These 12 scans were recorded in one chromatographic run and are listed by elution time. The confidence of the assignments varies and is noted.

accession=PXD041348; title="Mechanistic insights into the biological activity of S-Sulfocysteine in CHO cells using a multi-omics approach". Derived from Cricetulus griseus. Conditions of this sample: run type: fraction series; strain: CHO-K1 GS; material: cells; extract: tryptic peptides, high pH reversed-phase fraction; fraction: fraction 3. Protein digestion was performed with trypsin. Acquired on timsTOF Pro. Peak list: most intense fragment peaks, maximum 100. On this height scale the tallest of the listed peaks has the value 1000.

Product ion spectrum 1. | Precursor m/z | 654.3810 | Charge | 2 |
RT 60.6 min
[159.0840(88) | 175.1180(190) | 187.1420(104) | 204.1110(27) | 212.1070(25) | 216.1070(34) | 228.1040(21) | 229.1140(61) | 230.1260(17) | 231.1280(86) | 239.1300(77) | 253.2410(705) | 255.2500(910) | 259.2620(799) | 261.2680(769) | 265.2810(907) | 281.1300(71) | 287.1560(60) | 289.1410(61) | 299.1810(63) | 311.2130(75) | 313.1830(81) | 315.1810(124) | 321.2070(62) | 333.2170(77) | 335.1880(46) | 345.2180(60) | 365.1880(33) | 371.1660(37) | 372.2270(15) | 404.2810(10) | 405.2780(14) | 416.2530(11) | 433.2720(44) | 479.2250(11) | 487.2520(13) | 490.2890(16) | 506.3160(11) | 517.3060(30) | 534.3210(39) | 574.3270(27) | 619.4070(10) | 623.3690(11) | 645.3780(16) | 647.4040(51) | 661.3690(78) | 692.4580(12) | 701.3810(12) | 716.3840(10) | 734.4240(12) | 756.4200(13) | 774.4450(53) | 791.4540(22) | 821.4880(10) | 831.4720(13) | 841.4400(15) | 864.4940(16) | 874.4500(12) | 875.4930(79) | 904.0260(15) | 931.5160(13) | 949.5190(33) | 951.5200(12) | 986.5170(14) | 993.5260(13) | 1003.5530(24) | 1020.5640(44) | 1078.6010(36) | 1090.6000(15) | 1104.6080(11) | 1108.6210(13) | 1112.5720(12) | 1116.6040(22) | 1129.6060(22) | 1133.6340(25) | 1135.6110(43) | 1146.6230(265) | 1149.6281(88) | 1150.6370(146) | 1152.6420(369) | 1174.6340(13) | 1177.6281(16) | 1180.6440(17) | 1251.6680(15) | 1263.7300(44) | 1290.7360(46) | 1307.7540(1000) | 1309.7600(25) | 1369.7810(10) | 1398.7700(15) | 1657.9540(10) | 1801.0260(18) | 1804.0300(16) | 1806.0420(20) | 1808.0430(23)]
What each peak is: 175.1180 y1+, 405.2780 a1+, 433.2720 b1+, 506.3160 a2+, 517.3060 y5+, 534.3210 b2+, 574.3270 y6+, 619.4070 a3+, 645.3780 parent-H2O++, 647.4040 b3+, 661.3690 y7+, 734.4240 b4+, 774.4450 y8+, 791.4540 b5+, 875.4930 y9+, 931.5160 b7-H2O+, 949.5190 b7+, 1020.5640 b8+, 1116.6040 b9-NH3+, 1133.6340 b9+, 1307.7540 parent+
Putative IDs:
1. [TMTpro]-QTISGTGALR: fairly confident

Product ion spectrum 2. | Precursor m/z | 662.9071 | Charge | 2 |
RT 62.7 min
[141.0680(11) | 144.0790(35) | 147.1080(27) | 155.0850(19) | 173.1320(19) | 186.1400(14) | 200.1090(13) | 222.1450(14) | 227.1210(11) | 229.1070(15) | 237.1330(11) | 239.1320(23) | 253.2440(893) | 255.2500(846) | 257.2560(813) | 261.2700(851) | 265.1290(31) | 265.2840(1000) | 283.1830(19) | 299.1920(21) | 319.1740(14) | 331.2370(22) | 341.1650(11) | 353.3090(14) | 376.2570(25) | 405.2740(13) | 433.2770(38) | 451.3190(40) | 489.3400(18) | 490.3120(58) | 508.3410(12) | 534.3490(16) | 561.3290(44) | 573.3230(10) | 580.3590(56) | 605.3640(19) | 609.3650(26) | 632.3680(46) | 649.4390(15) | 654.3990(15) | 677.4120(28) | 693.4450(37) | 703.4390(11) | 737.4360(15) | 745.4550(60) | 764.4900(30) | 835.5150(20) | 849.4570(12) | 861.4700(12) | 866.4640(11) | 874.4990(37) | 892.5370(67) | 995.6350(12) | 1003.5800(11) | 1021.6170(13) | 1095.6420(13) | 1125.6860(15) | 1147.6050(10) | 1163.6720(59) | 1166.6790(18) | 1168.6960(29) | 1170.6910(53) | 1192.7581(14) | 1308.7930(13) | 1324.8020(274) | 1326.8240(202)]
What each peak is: 405.2740 a1+, 433.2770 b1+, 451.3190 y1+, 561.3290 b3+, 580.3590 y2+, 632.3680 b4+, 654.3990 parent-NH3++, 693.4450 y3+, 745.4550 b5+, 764.4900 y4+, 835.5150 y5+, 874.4990 b6+, 892.5370 y6+, 1324.8020 parent+
Putative IDs:
1. [TMTpro]-QGAALEK[TMTpro]: leaning

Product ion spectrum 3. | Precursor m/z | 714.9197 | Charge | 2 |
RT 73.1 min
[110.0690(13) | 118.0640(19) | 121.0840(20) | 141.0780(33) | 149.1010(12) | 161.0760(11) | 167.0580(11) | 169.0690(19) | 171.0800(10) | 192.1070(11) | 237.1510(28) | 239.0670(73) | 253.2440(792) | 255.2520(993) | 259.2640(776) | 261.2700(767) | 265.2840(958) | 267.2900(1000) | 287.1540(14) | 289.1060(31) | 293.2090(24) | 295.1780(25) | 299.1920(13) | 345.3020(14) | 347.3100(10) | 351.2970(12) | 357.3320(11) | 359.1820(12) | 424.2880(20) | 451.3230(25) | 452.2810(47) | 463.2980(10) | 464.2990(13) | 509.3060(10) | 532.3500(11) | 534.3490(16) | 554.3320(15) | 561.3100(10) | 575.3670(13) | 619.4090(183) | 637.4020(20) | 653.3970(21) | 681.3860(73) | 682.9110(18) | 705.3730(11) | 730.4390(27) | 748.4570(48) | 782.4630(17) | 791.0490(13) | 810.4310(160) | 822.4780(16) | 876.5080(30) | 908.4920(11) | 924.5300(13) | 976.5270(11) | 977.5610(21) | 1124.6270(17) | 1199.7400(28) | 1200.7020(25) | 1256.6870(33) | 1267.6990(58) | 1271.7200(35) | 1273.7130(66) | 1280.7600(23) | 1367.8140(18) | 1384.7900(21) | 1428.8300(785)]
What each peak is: 424.2880 a1+, 451.3230 y1+, 452.2810 b1+, 619.4090 y3+, 653.3970 a3+, 681.3860 b3+, 730.4390 y4-H2O+, 748.4570 y4+, 810.4310 b4+, 876.5080 y5+, 977.5610 y6+, 1428.8300 parent+
Putative IDs:
1. [TMTpro]-FTQEPAK[TMTpro]: leaning

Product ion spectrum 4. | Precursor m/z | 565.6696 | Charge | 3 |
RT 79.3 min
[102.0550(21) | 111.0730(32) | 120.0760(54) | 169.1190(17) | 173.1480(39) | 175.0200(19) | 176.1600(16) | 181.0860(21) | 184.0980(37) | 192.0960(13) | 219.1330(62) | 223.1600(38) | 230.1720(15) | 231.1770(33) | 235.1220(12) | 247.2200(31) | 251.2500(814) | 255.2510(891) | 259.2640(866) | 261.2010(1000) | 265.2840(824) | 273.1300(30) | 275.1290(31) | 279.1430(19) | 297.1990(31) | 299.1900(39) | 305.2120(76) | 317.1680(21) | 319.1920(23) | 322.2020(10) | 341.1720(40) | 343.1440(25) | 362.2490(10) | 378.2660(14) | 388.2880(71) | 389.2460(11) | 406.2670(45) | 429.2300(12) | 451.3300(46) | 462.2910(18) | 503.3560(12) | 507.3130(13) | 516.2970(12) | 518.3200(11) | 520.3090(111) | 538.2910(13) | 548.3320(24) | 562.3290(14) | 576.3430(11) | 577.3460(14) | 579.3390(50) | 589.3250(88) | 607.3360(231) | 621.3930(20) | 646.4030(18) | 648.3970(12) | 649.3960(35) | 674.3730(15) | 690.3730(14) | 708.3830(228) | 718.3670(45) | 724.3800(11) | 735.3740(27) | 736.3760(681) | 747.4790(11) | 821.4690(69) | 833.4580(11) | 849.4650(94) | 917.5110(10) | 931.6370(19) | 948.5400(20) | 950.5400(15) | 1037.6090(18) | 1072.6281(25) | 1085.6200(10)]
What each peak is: 102.0550 immonium E, 378.2660 a1+, 406.2670 b1+, 520.3090 b3+, 548.3320 y2-NH3+, 579.3390 y8-H2O++, 589.3250 b4-H2O+, 607.3360 b4+, 648.3970 y3+, 708.3830 a5+, 718.3670 b5-H2O+, 736.3760 b5+, 747.4790 y4+, 821.4690 a6+, 849.4650 b6+, 948.5400 b7+
Putative IDs:
1. [TMTpro]-TGGSEIVVT[Dehydrated]NK[TMTpro]: fairly confident

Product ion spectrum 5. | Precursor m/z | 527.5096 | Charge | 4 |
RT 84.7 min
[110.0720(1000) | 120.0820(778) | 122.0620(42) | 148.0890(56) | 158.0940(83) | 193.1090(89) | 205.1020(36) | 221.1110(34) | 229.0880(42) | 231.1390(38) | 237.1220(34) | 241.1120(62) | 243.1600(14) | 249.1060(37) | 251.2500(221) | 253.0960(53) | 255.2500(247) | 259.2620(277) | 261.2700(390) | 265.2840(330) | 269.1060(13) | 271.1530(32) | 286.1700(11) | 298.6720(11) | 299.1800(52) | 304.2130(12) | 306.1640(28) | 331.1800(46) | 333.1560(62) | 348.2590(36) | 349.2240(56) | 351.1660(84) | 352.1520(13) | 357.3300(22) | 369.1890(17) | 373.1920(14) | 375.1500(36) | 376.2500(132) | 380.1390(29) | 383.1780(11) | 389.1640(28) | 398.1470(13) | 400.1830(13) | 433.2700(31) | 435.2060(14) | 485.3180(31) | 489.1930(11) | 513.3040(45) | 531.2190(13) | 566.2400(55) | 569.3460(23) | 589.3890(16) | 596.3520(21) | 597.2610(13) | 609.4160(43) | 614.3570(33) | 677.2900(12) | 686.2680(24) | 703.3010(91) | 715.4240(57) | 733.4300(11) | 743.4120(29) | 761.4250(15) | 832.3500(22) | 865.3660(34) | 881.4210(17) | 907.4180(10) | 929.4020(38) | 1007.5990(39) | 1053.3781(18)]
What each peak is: 110.0720 immonium H, 120.0820 immonium F, 158.0940 y1-NH3+, 241.1120 internal HM-CO, 269.1060 internal HM, 298.6720 b3-H2O++, 306.1640 y2+, 348.2590 a1+, 352.1520 y5++, 376.2500 b1+, 380.1390 internal EHM-H2O, 398.1470 internal EHM, 435.2060 y3+, 485.3180 a2+, 513.3040 b2+, 566.2400 y4+, 596.3520 b3-H2O+, 614.3570 b3+, 686.2680 y5-NH3+, 703.3010 y5+, 733.4300 a4+, 743.4120 b4-H2O+, 761.4250 b4+, 832.3500 y6+, 929.4020 y7+
Putative IDs:
1. [TMTpro]-AHTFFVGNPEHMEMR: confident

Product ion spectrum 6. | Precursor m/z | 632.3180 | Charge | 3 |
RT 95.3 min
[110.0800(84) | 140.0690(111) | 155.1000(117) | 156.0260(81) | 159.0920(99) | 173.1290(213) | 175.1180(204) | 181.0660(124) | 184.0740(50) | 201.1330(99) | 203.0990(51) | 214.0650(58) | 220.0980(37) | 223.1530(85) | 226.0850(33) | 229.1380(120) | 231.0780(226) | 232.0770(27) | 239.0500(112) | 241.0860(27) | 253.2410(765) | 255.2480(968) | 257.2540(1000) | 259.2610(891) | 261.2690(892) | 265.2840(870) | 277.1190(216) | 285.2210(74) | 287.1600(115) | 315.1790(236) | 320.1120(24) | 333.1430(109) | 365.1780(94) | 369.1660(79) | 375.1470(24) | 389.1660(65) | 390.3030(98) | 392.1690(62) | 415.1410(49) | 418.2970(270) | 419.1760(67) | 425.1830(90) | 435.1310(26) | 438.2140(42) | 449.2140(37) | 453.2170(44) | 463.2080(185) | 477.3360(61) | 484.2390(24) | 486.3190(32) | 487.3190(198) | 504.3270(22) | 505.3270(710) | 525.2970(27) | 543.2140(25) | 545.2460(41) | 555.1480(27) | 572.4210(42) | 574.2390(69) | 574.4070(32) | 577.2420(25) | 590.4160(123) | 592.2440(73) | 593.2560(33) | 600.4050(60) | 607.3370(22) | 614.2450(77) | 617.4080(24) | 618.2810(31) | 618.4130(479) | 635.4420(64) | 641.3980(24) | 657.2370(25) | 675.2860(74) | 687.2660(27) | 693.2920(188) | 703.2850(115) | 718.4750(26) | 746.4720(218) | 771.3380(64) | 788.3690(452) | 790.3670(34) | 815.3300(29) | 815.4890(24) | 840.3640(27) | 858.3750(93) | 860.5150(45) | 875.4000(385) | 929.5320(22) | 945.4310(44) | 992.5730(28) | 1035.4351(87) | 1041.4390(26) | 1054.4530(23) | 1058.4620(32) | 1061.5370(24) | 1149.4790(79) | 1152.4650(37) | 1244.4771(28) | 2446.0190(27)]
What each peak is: 175.1180 y1+, 375.1470 y3-NH3+, 390.3030 a1+, 392.1690 y3+, 418.2970 b1+, 463.2080 y4+, 477.3360 a2+, 487.3190 b2-H2O+, 505.3270 b2+, 574.2390 y5-H2O+, 590.4160 a3+, 592.2440 y5+, 600.4050 b3-H2O+, 618.4130 b3+, 675.2860 y6+, 718.4750 a4+, 746.4720 b4+, 771.3380 y7-NH3+, 788.3690 y7+, 858.3750 y8-NH3+, 860.5150 b5+, 875.4000 y8+, 1035.4351 y9+, 1149.4790 y10+
Putative IDs:
1. [TMTpro]-LSLQNC[Carbamidomethyl]SLT[Dehydrated]EAGC[Carbamidomethyl]R: tentative

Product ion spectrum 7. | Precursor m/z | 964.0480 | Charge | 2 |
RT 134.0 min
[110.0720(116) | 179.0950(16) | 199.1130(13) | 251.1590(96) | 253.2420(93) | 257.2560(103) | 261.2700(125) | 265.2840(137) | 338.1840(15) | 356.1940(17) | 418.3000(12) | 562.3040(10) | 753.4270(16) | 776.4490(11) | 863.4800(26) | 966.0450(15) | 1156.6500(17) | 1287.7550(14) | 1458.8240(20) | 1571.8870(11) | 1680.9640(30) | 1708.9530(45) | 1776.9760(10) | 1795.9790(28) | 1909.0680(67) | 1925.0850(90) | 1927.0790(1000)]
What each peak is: 110.0720 immonium H, 338.1840 y3-H2O+, 356.1940 y3+, 753.4270 y7+, 776.4490 b4+, 863.4800 b5+, 1156.6500 b8-H2O+, 1287.7550 b9+, 1458.8240 b11+, 1571.8870 b12+, 1680.9640 a13+, 1708.9530 b13+, 1795.9790 b14+, 1927.0790 parent+
Putative IDs:
1. [TMTpro]-EQTLSPTIINGLHSI: fairly confident

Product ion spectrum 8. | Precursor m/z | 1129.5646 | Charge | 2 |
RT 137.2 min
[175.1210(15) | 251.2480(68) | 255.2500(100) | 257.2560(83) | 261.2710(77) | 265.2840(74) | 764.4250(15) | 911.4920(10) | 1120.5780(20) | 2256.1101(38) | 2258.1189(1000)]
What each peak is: 175.1210 y1+, 764.4250 b4+, 911.4920 b5+, 1120.5780 parent-H2O++, 2258.1189 parent+
Putative IDs:
1. [TMTpro]-C[Carbamidomethyl]VSIFPDSGNFNVDNIR: tentative

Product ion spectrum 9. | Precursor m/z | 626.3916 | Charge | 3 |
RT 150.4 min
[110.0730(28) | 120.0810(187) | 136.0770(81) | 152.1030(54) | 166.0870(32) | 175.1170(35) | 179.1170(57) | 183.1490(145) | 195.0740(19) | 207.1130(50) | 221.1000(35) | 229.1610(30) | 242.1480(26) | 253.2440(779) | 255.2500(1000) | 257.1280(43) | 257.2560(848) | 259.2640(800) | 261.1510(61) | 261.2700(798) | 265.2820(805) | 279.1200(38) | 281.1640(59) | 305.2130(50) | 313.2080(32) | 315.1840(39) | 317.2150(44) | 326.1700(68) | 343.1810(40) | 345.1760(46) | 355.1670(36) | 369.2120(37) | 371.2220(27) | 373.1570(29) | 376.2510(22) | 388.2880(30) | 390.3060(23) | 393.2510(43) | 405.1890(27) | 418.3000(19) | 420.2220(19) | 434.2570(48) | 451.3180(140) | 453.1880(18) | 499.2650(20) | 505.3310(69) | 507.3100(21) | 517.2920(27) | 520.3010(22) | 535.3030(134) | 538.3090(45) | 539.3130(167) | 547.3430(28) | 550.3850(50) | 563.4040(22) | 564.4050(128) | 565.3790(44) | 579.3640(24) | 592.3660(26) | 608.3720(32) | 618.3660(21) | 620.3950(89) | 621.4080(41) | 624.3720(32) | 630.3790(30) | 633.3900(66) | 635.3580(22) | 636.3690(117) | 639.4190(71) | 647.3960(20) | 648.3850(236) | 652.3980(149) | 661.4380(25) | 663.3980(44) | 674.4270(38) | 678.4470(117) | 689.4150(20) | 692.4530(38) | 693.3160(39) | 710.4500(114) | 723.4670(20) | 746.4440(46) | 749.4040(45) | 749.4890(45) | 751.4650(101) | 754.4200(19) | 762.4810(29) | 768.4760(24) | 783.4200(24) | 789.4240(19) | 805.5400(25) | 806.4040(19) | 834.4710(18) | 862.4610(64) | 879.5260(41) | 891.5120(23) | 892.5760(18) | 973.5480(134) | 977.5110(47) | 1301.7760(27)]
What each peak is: 305.2130 cleaved tag, 434.2570 b1+, 451.3180 y1+, 507.3100 a2+, 517.2920 b2-H2O+, 535.3030 b2+, 564.4050 y2+, 620.3950 parent-H2O+++, 630.3790 b3-H2O+, 648.3850 b3+, 692.4530 y3+, 805.5400 y4+, 973.5480 b6+
Putative IDs:
1. [TMTpro]-ETIPLDVLQIK[TMTpro]: fairly confident

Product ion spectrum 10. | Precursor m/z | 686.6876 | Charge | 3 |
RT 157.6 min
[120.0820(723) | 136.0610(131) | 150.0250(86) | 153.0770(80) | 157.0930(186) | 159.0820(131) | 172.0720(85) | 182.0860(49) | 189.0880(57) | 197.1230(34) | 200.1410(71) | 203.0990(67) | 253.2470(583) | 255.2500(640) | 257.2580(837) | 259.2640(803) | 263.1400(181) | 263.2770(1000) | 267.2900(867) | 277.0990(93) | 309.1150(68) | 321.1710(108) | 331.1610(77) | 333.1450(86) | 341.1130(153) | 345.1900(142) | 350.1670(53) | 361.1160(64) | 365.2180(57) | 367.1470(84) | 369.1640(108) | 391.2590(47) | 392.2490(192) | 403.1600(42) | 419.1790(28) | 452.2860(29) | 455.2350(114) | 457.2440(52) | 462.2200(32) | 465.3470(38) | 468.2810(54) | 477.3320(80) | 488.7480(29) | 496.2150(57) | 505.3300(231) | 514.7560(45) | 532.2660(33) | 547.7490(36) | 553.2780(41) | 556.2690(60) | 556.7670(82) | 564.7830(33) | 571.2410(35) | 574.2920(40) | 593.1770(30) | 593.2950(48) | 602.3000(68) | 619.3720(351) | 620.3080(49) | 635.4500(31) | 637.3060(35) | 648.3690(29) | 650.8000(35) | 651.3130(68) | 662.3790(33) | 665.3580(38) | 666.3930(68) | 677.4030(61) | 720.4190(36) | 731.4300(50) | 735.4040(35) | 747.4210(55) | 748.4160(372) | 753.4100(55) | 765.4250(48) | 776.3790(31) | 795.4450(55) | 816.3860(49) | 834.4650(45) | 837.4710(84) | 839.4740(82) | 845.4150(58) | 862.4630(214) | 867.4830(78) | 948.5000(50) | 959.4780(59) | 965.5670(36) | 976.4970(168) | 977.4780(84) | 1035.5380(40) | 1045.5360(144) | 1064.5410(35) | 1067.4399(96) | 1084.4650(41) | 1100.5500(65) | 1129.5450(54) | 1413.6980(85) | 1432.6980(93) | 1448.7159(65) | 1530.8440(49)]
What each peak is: 120.0820 immonium F, 263.1400 y2+, 350.1670 y3+, 392.2490 b1+, 477.3320 a2+, 505.3300 b2+, 556.2690 y15+++, 619.3720 b3+, 720.4190 a4+, 748.4160 b4+, 834.4650 a5+, 862.4630 b5+, 948.5000 a6+, 959.4780 b6-NH3+, 976.4970 b6+, 1045.5360 b7-H2O+, 1064.5410 y10-H2O+, 1448.7159 b11+
Putative IDs:
1. [TMTpro]-SLNENNSTGNIFISPF: confident

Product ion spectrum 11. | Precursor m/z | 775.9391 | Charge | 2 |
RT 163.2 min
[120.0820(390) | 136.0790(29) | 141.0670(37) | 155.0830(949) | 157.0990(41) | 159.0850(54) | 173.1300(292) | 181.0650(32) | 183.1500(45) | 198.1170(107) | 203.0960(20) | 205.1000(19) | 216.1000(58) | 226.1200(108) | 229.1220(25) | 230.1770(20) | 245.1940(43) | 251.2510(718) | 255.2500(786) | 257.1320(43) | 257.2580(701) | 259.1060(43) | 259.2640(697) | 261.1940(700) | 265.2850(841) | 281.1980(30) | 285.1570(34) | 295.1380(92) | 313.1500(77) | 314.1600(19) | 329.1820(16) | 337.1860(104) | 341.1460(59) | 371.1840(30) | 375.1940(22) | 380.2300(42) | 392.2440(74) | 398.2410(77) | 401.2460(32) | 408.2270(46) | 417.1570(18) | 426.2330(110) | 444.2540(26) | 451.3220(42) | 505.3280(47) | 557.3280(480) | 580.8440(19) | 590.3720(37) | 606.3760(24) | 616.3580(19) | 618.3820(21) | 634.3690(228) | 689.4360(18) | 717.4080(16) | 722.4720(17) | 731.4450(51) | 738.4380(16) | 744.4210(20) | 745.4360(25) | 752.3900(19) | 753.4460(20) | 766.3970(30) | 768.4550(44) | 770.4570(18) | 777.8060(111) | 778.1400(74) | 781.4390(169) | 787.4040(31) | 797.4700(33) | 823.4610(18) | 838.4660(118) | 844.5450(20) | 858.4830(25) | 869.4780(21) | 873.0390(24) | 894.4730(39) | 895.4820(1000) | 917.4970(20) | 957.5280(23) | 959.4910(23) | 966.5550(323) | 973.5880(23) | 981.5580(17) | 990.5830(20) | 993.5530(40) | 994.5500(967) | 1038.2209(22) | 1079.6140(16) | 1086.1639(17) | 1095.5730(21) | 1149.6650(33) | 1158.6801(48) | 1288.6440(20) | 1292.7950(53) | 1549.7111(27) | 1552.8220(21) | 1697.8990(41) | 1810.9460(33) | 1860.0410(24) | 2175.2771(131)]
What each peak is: 120.0820 immonium F, 226.1200 internal PGA, 313.1500 internal PGAS, 329.1820 internal GASL, 392.2440 b1+, 426.2330 internal PGASL, 505.3280 b2+, 557.3280 y6+, 606.3760 a3+, 616.3580 b3-H2O+, 634.3690 b3+, 753.4460 a4+, 781.4390 b4+, 838.4660 b5+, 895.4820 b6+, 917.4970 y10+, 966.5550 a7+, 994.5500 b7+
Putative IDs:
1. [TMTpro]-SLEFGGVPGASLI: confident

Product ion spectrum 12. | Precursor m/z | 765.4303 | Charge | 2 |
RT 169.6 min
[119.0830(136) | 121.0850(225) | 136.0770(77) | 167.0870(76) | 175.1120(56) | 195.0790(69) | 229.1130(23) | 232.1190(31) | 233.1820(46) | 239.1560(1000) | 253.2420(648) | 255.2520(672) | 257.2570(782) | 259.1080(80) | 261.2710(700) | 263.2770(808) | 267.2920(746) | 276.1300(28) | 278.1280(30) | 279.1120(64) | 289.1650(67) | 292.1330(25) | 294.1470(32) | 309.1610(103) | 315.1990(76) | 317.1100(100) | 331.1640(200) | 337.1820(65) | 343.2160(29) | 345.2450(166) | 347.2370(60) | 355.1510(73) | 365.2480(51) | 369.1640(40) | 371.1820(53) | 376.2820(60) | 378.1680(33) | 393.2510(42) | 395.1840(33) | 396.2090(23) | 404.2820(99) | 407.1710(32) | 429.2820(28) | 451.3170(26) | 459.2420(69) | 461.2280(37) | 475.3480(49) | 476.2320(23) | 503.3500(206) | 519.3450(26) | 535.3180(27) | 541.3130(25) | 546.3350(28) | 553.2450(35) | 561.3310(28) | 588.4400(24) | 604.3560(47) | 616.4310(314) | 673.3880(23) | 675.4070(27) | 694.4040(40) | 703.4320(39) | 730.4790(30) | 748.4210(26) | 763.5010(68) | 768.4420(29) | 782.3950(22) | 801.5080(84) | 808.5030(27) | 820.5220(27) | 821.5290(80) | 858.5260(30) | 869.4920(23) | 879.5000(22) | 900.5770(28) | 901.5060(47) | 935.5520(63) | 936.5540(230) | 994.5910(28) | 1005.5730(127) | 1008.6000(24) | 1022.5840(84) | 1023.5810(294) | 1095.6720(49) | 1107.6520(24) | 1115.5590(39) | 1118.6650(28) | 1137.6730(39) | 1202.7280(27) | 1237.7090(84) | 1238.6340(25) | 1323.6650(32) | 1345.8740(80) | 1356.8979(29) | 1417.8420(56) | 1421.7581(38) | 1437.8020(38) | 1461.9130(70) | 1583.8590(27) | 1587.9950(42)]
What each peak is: 294.1470 y2+, 376.2820 a1+, 378.1680 y3-NH3+, 404.2820 b1+, 503.3500 b2+, 588.4400 a3+, 616.4310 b3+, 763.5010 b4+, 820.5220 b5+, 935.5520 b6+, 994.5910 a7+, 1022.5840 b7+
Putative IDs:
1. [TMTpro]-VVLFGDSITQF: fairly confident